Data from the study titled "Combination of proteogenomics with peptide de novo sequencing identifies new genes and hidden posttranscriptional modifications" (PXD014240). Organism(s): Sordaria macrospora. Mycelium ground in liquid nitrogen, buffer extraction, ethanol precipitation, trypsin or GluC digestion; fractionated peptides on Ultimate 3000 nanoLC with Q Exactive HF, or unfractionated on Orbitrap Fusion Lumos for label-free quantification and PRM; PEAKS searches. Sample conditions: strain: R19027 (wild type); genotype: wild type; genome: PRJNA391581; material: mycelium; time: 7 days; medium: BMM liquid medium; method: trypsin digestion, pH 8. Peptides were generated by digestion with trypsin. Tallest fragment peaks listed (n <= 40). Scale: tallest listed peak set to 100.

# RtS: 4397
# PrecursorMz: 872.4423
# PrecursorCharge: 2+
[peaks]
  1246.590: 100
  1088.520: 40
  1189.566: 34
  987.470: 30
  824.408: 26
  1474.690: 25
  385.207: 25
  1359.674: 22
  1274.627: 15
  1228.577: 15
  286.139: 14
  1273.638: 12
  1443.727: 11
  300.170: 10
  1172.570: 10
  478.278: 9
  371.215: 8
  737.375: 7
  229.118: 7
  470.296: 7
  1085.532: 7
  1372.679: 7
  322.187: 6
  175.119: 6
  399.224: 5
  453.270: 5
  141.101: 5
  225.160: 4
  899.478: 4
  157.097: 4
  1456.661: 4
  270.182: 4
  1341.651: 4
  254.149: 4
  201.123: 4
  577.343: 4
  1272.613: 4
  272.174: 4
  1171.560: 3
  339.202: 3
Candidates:
1) VGIDLGTTYSC(+57.02)VGVFR (99%)
Chemical formula: C77H122N20O24S | Mass error: +2.2 ppm | Bond coverage: 13 of 15 | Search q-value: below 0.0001 | Source protein: Heat shock protein 70 (SMACR_08900, A0A8S8ZGZ7) | Species: Sordaria macrospora | Stretches of unproven order: V1-G2, G13-V14
Ions assigned:
157.097  b2
175.119  y1
201.123  internal-ID-CO
229.118  internal-ID
270.182  b3
286.139  internal-GID
322.187  y2
385.207  b4
399.224  internal-GIDL
478.278  y4
577.343  y5
737.375  y6
824.408  y7
987.470  y8
1088.520  y9
1171.560  y10-H2O
1189.566  y10
1228.577  y11-H2O
1246.590  y11
1341.651  y12-H2O
1359.674  y12
1474.690  y13